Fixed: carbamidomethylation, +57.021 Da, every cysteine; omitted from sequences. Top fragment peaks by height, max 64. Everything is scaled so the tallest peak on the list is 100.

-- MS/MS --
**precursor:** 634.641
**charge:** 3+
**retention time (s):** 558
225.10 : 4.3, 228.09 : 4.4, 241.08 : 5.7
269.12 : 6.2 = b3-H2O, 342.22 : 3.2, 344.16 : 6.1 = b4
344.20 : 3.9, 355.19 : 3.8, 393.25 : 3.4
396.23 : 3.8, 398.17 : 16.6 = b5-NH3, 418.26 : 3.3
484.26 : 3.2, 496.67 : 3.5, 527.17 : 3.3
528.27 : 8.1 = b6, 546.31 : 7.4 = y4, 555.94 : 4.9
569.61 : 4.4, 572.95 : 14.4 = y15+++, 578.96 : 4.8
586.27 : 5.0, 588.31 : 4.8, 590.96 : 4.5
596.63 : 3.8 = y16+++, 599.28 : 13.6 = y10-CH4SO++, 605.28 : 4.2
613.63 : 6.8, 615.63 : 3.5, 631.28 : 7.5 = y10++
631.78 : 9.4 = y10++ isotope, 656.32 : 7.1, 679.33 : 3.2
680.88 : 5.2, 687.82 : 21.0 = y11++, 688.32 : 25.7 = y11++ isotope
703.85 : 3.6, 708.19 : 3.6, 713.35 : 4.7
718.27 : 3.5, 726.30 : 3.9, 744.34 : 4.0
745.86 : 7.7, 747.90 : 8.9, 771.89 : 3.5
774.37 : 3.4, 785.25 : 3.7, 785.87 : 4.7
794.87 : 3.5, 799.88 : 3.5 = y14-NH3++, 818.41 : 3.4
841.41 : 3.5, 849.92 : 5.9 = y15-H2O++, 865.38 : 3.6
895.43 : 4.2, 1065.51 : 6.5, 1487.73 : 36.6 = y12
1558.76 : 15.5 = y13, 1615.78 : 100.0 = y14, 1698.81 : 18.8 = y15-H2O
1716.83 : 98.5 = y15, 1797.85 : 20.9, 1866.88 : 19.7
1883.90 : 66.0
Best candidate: NATGALLNM[Oxidation]THSEENRK
Conf.: 90%
Competing matches: none
Modifications: oxidation on M9; Elemental formula: C76H128N26O29S; Stretches of unproven order: N8-E13, E14-K17

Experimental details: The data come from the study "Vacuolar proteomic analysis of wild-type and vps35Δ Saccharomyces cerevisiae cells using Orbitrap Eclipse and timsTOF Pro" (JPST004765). organism=Saccharomyces cerevisiae. Label-free proteomics of vacuoles isolated from wild-type and vps35Δ (retromer-deficient) Saccharomyces cerevisiae BY4741 cells harvested at stationary phase. The aim is to identify retromer cargoes that accumulate on vacuoles when retromer fails and that promote vacuolar membrane curvature linked to lipid droplet degradation. Sample details: strain: BY4741; material: isolated vacuoles; genotype: wild type; time: stationary phase. Proteins were digested with trypsin.